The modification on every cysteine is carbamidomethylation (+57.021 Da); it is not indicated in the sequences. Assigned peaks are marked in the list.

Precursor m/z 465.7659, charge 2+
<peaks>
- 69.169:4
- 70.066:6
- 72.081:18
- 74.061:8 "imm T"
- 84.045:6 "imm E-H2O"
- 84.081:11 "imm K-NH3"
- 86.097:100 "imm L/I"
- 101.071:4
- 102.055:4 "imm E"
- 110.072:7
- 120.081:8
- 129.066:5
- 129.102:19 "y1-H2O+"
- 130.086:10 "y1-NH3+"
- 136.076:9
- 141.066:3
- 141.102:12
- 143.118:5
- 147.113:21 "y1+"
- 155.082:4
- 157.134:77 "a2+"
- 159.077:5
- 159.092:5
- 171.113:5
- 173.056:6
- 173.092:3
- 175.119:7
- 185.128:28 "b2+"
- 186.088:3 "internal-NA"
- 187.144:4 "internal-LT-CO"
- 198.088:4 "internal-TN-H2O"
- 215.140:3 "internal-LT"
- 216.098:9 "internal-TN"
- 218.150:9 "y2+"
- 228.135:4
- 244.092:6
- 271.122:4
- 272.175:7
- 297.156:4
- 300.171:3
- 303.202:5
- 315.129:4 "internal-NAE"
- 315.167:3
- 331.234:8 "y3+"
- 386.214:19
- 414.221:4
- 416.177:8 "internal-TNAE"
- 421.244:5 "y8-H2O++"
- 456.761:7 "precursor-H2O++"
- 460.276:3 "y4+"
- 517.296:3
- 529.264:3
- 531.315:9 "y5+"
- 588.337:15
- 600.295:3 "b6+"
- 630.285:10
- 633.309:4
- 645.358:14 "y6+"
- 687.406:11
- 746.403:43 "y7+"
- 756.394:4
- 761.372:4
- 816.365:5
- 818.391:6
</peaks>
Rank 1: ALTNAEIAK, 99%
Modified residues: none | Precursor error: -1.0 ppm | Backbone bonds with an ion: 7 of 8 | Neutral mass: 929.517 Da | Order not fixed by the main ion series: A1-L2
Likely co-fragmented peptide: GDAVAVDGVK (2+), giving b2+ 173.056, b3+ 244.092, y3+ 303.202, y5+ 517.296, y6+ 588.337, y7+ 687.406

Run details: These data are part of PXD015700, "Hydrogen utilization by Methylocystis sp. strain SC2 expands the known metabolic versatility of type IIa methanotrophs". The origin of the sample is Methylocystis hydrogenophila. Sample conditions: strain: SC2; material: cells. Protease used: trypsin. Source instrument: Q Exactive.